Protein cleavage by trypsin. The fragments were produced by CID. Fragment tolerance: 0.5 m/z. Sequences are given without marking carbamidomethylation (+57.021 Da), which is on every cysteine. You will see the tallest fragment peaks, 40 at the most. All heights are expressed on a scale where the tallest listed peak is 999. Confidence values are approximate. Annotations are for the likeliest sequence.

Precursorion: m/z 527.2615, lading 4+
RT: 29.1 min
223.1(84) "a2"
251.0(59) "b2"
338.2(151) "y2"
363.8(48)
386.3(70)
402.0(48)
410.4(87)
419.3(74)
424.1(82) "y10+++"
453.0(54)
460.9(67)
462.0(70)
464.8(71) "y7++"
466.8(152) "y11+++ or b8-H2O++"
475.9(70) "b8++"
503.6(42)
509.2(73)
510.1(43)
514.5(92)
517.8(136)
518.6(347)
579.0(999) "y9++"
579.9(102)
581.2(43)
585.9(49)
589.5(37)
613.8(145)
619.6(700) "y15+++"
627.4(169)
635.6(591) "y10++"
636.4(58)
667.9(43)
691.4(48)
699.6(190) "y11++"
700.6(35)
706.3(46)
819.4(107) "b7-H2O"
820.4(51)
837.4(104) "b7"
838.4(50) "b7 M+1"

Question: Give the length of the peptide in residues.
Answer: It has 17 residues.

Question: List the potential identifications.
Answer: SYTNDQQILDLPHKDYR [99%]

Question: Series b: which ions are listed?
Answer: b2, b7 and b8.

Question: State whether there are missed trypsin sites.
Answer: It contains 1, located after K14.

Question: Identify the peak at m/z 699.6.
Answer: m/z 699.6 = y11++; the last 11 residues (QILDLPHKDYR), charge 2+.